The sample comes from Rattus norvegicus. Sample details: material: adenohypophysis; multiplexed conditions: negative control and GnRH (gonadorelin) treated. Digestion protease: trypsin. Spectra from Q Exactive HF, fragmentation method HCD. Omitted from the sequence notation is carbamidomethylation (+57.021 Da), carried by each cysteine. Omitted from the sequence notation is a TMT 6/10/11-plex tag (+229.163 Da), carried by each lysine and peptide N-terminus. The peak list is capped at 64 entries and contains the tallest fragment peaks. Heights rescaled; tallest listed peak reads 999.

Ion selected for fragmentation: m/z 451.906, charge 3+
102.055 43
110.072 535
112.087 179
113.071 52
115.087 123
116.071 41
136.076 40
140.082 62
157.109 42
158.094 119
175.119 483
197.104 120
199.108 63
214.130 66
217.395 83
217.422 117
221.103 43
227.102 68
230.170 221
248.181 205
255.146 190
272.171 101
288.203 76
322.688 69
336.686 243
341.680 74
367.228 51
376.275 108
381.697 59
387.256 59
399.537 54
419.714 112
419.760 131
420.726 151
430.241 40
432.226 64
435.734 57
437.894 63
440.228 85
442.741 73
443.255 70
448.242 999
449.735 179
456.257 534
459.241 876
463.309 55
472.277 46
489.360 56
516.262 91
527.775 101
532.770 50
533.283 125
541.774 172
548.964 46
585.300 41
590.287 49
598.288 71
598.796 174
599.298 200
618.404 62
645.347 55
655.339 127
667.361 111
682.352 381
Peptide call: GGDGRPEPSPR
Chance of being right: 0.99
Modified residues: only the fixed ones; Molecular formula: C53[13C]4H93N18[15N]O19; Calculated mass: 1352.7000 Da; Intensity explained: 59%; Bond coverage: 7 of 10; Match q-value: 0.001; Protein: Pro-opiomelanocortin (Pomc, P01194); Location: 109-119; Organism: Rattus norvegicus; Specificity: one end was not made by the enzyme; Residues the ladder does not order: G1-D3, P8-S9
Peak labels: 102.06 imm. E | 112.09 imm. R-NH3 | 157.11 y1-H2O | 158.09 y1-NH3 | 175.12 y1 | 199.11 PE-CO internal | 214.13 GR internal | 227.10 PE internal | 230.17 cleaved tag | 255.15 y2-NH3 | 272.17 y2 | 336.69 b5^2+ | 341.68 y6^2+ | 440.23 GRPE internal | 448.24 y8^2+ | 449.74 b7^2+ | 456.26 y4 | 459.24 b3 | 516.26 b4 | 532.77 b9-H2O^2+ | 541.77 b9^2+ | 585.30 y5 | 655.34 b5-NH3 | 682.35 y6